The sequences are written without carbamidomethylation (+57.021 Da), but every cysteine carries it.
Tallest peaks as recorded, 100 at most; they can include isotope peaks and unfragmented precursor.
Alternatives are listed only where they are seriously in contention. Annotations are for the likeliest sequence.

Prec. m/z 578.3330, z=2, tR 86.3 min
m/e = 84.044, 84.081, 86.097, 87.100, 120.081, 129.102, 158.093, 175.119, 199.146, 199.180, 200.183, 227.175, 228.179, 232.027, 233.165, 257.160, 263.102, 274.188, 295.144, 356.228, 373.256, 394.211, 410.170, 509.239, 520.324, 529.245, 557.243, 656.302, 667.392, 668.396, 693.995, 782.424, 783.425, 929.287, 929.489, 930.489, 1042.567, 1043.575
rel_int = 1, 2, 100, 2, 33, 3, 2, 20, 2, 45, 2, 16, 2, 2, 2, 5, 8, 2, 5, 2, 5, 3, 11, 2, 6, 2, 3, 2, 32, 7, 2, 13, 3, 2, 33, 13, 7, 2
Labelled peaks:
y(1)+ +R	175.119
y(2)+ +V	274.188
y(3)+ +V	373.256
y(4)+ +F	520.324
y(5)+ +F	667.392
y(6)+ +D	782.424
y(7)+ +F	929.489
y(8)+ +L	1042.567
b(2)+ +IL	227.175
y(1)-NH3+	158.093
y(2)-NH3+	257.160
a(2)+	199.180
internal-VV	199.146
internal-FD	263.102
internal-FF	295.144
internal-FFV	394.211
internal-FDF	410.170
internal-DFFV	509.239
internal-FDFF	557.243
immonium L/I	86.097
immonium F	120.081
immonium L/I M+1	87.100
a(2)+ M+1	200.183
b(2)+ M+1	228.179
y(5)+ M+1	668.396
y(6)+ M+1	783.425
y(7)+ M+1	930.489
y(8)+ M+1	1043.575
Assignment: ILFDFFVVR
Match confidence: 99%
Precursor mass error: +2.3 ppm; Intensity explained: 95%; Backbone bonds with an ion: 8 of 8; Stretches of unproven order: none

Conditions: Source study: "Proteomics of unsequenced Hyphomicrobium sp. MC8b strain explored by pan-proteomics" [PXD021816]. Sampled organism(s): Hyphomicrobium sp. MC8b. Proteins were subjected to digestion with trypsin. Acquisition was done on Q Exactive HF.